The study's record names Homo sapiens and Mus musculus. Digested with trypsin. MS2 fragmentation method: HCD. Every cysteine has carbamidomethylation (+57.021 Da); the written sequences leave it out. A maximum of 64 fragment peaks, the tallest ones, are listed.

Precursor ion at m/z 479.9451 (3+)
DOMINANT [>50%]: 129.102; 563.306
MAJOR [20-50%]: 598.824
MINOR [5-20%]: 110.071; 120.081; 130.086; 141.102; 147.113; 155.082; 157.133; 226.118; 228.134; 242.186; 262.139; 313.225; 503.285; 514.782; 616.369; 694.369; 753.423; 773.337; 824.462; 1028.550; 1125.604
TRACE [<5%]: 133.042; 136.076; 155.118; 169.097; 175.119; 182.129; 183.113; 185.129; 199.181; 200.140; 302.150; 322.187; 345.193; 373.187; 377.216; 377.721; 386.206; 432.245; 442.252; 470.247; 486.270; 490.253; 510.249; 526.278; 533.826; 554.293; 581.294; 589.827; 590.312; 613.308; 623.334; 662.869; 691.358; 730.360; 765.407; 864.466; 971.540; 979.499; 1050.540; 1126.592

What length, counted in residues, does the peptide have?
Residues: 14.

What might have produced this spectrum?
{"IKAPGFAHLAGLDK": "99%"}

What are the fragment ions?
110.07 [immonium H], 120.08 [immonium F], 129.10 [y1-H2O], 130.09 [y1-NH3], 141.10 [internal AP-CO], 147.11 [y1], 155.08 [internal PG], 157.13 [internal LA-CO], 169.10 [internal AP], 185.13 [internal LA], 200.14 [internal KA], 226.12 [internal APG], 242.19 [b2], 262.14 [y2], 302.15 [internal PGF], 313.23 [b3], 322.19 [internal AHL], 373.19 [internal APGF], 377.22 [y7 2+], 432.25 [y4], 442.25 [y13 3+], 486.27 [y9 2+], 503.29 [y5], 510.25 [internal PGFAH], 514.78 [y10 2+], 563.31 [y11 2+], 590.31 [y12-NH3 2+], 598.82 [y12 2+], 616.37 [y6], 623.33 [internal PGFAHL], 662.87 [y13 2+], 753.42 [y7], 824.46 [y8], 1028.55 [y10], 1125.60 [y11]